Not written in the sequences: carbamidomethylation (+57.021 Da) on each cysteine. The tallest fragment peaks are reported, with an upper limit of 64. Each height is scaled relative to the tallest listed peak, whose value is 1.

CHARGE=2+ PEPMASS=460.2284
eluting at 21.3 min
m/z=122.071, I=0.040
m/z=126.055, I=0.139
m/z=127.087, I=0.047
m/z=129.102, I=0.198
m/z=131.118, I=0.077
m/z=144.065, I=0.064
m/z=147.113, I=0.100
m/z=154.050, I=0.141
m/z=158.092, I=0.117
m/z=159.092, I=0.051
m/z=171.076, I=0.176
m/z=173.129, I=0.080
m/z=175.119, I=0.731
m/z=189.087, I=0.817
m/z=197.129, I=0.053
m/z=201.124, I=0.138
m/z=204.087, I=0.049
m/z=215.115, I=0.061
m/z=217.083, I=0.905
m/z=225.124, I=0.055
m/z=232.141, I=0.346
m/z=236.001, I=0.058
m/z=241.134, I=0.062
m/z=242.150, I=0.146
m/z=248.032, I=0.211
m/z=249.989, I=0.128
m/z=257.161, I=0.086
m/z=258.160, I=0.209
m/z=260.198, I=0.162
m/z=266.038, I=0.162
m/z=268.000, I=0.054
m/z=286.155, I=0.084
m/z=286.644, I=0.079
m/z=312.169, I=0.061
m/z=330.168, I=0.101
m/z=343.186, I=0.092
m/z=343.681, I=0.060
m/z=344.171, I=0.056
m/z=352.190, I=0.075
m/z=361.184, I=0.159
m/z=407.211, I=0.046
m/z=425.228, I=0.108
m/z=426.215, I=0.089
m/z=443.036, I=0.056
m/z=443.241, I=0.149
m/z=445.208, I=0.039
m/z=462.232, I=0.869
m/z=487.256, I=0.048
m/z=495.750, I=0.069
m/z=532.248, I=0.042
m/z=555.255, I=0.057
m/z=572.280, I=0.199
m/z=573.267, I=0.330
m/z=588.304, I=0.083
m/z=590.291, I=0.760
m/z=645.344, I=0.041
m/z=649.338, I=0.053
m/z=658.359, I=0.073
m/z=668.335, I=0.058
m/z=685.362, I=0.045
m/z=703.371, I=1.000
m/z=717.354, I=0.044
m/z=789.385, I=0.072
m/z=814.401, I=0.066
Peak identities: 175.119 = y1 +R | 232.141 = y2 +G | 361.184 = y3 +E | 462.232 = y4 +T | 590.291 = y5 +Q | 703.371 = y6 +L | 352.190 = y6++ | 217.083 = b2 +SE | 330.168 = b3 +L | 158.092 = y1-NH3 | 215.115 = y2-NH3 | 445.208 = y4-NH3 | 572.280 = y5-H2O | 573.267 = y5-NH3 | 286.644 = y5-H2O++ | 685.362 = y6-H2O | 343.186 = y6-H2O++ | 343.681 = y6-NH3++ | 814.401 = y7-H2O | 189.087 = a2 | 242.150 = internal-LQ
Shortlist:
#1 SELQTEGR, near certain, 99%
Mods: none; Calculated mass: 918.4407 Da; Precursor error: +1.7 ppm; Share of listed intensity explained: 65%; Bond coverage: 6 of 7; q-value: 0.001; Protein: Mucin-2 (MUC2, Q02817); Position in protein: 21-28; Taxon: Homo sapiens

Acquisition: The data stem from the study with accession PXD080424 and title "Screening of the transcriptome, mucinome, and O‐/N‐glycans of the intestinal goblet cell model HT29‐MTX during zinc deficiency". Derived from Homo sapiens. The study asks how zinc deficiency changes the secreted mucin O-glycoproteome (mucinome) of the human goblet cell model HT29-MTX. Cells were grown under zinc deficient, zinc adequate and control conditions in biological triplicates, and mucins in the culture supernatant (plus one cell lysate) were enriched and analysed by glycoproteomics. Proteins were cut into peptides with trypsin. Run on Orbitrap Eclipse, fragmented with HCD.